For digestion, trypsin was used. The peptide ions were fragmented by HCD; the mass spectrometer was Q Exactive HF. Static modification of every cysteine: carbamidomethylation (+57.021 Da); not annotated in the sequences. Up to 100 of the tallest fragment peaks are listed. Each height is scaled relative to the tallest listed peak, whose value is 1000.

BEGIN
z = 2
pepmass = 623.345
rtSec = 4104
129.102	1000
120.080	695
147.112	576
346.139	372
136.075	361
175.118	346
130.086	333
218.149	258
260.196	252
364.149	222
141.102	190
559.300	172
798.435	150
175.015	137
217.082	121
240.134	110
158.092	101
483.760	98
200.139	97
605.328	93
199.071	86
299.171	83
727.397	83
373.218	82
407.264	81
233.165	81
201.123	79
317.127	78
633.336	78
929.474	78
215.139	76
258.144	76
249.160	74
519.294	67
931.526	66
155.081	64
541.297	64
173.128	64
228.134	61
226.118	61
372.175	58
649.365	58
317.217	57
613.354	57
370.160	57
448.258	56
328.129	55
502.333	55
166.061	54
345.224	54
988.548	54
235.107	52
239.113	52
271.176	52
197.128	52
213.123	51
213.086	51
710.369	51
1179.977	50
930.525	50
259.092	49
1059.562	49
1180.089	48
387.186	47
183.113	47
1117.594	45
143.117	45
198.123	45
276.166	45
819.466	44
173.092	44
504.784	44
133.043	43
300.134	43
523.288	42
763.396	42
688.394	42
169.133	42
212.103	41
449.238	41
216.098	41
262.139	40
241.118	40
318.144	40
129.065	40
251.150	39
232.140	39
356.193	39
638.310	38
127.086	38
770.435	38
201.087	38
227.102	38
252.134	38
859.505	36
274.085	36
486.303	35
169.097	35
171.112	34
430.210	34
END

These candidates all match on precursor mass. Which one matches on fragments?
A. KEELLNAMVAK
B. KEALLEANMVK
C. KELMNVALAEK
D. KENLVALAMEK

A = KEELLNAMVAK.

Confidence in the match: 0.99
Fragment assignments: {"y1": 147.112, "y2": 218.149, "y3": 317.217, "y4": 448.258, "y5": 519.294, "y6": 633.336, "y8": 859.505, "y9": 988.548, "y10": 1117.594, "y10²⁺": 559.300, "b2": 258.144, "b3": 387.186, "b5": 613.354, "b6": 727.397, "b7": 798.435, "b8": 929.474, "y1-H2O": 129.102, "y1-NH3": 130.086, "y2-H2O": 200.139, "y2-NH3": 201.123, "b2-H2O": 240.134, "b2-NH3": 241.118, "b3-NH3": 370.160, "b6-NH3": 710.369, "a7": 770.435, "int(LNA)": 299.171, "int(NAM)": 317.127, "int(EEL)": 372.175, "int(LNAM)": 430.210}